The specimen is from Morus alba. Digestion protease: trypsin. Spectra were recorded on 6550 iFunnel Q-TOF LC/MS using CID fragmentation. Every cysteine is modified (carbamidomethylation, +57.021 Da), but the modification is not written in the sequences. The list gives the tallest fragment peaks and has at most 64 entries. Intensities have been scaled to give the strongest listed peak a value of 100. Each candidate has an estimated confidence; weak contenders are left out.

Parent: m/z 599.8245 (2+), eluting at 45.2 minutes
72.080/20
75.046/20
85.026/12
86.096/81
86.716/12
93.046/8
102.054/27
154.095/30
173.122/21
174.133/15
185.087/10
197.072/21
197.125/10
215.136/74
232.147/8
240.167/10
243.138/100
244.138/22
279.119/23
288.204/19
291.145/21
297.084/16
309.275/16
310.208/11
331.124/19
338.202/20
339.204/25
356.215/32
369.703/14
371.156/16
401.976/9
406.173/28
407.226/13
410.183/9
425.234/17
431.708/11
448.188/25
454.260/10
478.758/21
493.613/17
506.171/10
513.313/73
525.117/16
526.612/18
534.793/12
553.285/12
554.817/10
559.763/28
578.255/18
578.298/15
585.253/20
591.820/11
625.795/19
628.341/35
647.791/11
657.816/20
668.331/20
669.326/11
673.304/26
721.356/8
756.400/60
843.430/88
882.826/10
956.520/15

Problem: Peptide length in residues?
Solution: 11 residues long.

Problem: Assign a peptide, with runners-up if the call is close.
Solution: ELLSQDPGLAR 99%

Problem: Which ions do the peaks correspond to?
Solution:
86.096	Imm-L/I
102.054	a1
215.136	a2
243.138	b2
331.124	SQD internal
338.202	b3-H2O
339.204	PGLA internal
356.215	b3
369.703	y7-H2O(2+)
425.234	b4-H2O
478.758	y9(2+)
513.313	y5
628.341	y6
668.331	b6-H2O
756.400	y7
843.430	y8
956.520	y9